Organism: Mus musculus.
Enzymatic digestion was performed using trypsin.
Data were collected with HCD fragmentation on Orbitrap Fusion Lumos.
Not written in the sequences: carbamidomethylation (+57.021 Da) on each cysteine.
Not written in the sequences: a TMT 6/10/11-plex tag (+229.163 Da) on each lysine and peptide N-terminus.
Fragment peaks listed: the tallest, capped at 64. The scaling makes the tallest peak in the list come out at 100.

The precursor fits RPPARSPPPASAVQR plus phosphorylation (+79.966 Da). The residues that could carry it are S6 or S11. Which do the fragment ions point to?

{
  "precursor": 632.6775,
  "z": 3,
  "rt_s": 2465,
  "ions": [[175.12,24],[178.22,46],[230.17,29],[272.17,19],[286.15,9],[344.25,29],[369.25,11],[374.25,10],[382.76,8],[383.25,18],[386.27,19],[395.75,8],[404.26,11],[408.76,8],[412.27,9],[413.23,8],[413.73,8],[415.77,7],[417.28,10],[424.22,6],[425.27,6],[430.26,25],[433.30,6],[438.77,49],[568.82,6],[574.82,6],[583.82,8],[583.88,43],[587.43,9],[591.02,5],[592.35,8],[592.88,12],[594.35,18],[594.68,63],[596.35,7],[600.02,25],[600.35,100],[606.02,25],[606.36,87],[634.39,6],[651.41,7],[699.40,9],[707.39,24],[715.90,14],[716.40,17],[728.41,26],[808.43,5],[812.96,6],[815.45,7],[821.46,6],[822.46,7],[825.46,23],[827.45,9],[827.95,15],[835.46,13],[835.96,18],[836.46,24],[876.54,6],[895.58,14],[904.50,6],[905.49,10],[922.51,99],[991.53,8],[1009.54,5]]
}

The evidence from y7+ at 728.41, y8+ at 825.46 and y9+ at 922.51 fits S6 and not S11. Position of the modification: S6. Written out: RPPARS[+79.9663]PPPASAVQR.

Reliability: 99%
Annotated peaks: 175.12 [y1+], 728.41 [y7+], 825.46 [y8+], 413.23 [y8++], 922.51 [y9+], 386.27 [b1+], 651.41 [b4+], 404.26 [b5++], 286.15 [y2-NH3+], 808.43 [y8-NH3+], 904.50 [y9-H2O+], 905.49 [y9-NH3+], 991.53 [y10-H3PO4+], 634.39 [b4-NH3+], 395.75 [b5-NH3++], 876.54 [b6-H3PO4+], 438.77 [b6-H3PO4++], 600.02 [precursor-H3PO4+++], 424.22 [int. PPASA], 230.17 [intact tag], 413.73 [y8++ isotope]